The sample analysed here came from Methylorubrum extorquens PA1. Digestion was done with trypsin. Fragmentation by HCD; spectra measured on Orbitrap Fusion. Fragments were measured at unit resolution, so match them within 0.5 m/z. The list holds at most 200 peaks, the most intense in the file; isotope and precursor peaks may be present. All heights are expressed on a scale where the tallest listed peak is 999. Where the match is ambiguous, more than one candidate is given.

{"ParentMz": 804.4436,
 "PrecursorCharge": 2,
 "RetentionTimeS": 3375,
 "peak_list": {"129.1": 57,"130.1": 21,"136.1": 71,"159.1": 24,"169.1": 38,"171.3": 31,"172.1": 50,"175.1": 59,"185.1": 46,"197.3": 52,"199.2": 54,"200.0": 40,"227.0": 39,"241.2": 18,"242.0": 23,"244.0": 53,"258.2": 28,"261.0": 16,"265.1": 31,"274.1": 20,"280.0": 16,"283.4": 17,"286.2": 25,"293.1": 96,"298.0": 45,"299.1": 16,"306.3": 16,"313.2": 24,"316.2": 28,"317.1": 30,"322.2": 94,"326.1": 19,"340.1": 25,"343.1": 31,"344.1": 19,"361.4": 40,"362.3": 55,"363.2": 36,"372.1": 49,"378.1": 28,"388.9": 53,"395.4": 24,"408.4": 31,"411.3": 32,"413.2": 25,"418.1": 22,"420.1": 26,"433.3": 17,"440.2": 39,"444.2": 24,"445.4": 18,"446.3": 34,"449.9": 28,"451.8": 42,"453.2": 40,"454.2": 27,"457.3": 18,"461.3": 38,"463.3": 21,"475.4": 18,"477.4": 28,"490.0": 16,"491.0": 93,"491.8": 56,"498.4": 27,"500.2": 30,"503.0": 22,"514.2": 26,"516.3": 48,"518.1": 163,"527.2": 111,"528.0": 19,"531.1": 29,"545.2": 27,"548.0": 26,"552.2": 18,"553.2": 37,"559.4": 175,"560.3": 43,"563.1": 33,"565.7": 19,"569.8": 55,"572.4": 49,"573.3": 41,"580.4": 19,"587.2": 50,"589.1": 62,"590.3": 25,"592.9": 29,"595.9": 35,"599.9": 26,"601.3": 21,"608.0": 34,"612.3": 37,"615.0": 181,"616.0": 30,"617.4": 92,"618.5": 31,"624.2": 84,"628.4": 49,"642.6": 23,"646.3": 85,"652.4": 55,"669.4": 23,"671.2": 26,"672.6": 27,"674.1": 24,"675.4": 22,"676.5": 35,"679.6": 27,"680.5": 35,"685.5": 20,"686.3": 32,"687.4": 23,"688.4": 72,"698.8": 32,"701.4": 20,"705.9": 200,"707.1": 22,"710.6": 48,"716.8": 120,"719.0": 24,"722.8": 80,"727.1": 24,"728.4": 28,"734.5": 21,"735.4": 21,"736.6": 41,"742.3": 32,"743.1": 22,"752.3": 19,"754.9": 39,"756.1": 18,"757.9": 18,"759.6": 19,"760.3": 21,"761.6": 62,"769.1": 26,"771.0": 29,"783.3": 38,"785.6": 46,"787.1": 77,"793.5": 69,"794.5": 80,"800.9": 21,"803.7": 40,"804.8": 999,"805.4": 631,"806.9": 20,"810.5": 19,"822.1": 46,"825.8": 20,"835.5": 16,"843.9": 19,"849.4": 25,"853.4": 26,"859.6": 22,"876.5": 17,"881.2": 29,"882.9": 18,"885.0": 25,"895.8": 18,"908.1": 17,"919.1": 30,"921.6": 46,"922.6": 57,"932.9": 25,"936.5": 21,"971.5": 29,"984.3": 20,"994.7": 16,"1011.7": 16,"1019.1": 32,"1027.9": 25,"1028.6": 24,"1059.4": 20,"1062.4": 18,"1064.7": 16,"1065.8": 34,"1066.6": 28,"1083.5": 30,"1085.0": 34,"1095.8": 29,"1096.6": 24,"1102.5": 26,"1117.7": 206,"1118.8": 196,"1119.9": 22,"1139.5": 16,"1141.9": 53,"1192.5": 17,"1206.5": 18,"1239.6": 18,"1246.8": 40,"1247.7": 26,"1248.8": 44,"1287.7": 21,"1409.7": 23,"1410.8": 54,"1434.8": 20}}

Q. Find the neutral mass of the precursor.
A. 1606.873 Da, calculated as (m/z − 1.00728) × 2.

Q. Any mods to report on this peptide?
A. No modification to report.

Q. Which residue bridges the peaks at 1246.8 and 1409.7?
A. Taking the difference yields 162.9, in agreement with tyrosine (Y), residue mass 163.1.

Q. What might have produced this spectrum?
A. VVYEPVKLTQEFR (prob. 0.99)

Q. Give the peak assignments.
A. {"136.1": "imm. Y", "171.3": "a2", "175.1": "y1", "199.2": "b2", "322.2": "y2", "362.3": "b3", "463.3": "a4", "559.4": "y9^2", "624.2": "y10^2", "669.4": "b6-H2O", "680.5": "y5", "793.5": "y6", "921.6": "y7", "1011.7": "b9-H2O", "1117.7": "y9", "1139.5": "b10-H2O", "1246.8": "y10", "1247.7": "y10 isotope", "1409.7": "y11"}

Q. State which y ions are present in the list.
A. y1, y2, y5, y6, y7, y9, y10 and y11.

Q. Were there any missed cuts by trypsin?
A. Uncut after K7; total 1.